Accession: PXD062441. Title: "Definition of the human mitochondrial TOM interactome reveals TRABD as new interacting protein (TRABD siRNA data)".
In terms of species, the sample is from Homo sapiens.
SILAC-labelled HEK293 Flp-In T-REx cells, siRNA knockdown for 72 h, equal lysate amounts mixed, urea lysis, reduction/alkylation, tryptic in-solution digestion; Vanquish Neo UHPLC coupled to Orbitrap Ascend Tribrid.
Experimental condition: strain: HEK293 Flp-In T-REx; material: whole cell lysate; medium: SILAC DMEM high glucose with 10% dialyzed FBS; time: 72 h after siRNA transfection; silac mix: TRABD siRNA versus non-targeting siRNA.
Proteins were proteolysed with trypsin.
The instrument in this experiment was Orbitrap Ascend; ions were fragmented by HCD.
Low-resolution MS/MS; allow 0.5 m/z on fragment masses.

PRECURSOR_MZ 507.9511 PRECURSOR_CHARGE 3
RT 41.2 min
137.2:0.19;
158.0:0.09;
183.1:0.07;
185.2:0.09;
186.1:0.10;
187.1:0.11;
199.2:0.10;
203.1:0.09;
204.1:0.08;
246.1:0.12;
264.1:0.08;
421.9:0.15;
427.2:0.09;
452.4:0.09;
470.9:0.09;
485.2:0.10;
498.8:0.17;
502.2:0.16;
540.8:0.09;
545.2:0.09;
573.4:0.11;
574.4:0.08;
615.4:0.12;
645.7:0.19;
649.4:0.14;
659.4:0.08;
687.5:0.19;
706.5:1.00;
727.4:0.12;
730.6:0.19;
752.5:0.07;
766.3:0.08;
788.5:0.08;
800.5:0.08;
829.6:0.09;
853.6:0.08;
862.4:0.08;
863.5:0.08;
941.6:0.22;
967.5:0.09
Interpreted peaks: 185.2 y1 +R(+10.01); 452.4 y4 +VAP; 615.4 y5 +Y; 853.6 y7 +TH; 427.2 y7++; 967.5 y8 +N; 540.8 y9++ +L; 264.1 y2-H2O; 187.1 a2; 502.2 precursor-H2O+++
Call: LTQVLNTHYVAPR(+10.01)
ID confidence: 99%
Mods: a heavy SILAC label on R13
Molecular formula: C62[13C]6H110N16[15N]4O19
Calculated monoisotopic mass: 1520.8339 Da
Precursor mass error: -1.6 ppm
Explained intensity: 19%
Cleavages seen: 6 of 12
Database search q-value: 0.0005